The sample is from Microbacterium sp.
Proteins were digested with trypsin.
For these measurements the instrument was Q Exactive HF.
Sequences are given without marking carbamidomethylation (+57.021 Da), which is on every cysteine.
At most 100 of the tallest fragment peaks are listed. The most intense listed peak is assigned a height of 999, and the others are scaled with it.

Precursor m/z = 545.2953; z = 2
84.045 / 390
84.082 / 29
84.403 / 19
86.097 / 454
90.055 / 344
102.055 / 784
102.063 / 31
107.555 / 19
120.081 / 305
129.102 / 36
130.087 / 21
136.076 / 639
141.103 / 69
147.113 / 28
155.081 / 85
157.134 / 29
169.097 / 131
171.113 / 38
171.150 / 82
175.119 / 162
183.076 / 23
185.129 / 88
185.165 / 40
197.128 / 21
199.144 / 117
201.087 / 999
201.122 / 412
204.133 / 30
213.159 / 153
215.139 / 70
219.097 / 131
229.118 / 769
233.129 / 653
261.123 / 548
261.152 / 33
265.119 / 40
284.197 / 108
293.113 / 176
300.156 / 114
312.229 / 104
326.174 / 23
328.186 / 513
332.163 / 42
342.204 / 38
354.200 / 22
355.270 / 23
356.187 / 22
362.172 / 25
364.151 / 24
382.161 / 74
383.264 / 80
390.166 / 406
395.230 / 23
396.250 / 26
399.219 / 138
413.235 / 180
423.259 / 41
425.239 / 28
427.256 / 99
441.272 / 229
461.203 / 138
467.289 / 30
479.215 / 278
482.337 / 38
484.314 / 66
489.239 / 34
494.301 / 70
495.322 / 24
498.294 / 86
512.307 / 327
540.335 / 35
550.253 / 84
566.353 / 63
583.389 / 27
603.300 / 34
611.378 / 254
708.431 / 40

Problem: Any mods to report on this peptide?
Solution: No reportable modification.

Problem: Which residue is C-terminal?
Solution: A, alanine.

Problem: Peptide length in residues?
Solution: 10 residues in total.

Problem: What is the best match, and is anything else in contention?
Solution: VEVVLAPYEA, probability 99%

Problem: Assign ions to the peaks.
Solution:
E-H2O immonium 84.045
L/I immonium 86.097
y1 90.055
E immonium 102.055
Y immonium 136.076
internal-AP-CO 141.103
internal-LA-CO 157.134
internal-AP 169.097
internal-VV-CO 171.150
internal-LA 185.129
internal-VL-CO 185.165
internal-VV 199.144
y2-H2O 201.087
a2 201.122
internal-VL 213.159
y2 219.097
b2 229.118
internal-PY-CO 233.129
internal-PY 261.123
internal-YE-CO 265.119
internal-VLA 284.197
internal-YE 293.113
internal-VVL 312.229
b3 328.186
internal-APY 332.163
y3-H2O 364.151
y3 382.161
internal-VVLA 383.264
internal-PYE 390.166
b4 427.256
internal-EVVL 441.272
y4-H2O 461.203
y4 479.215
b5 540.335
y5 550.253
b6 611.378
b7 708.431

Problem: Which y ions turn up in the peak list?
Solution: y1, y2, y3, y4 and y5.

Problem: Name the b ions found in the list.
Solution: b2, b3, b4, b5, b6 and b7.

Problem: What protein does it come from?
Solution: GuaB3 family IMP dehydrogenase-related protein (NMQ05_05310, A0ACD4BCW0, Microbacterium maritypicum), residues 362 to 371 (shared; other genes: 1).

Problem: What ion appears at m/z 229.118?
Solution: The ion b2 gives the peak at m/z 229.118; it corresponds to the first 2 residues (VE), charge 1+.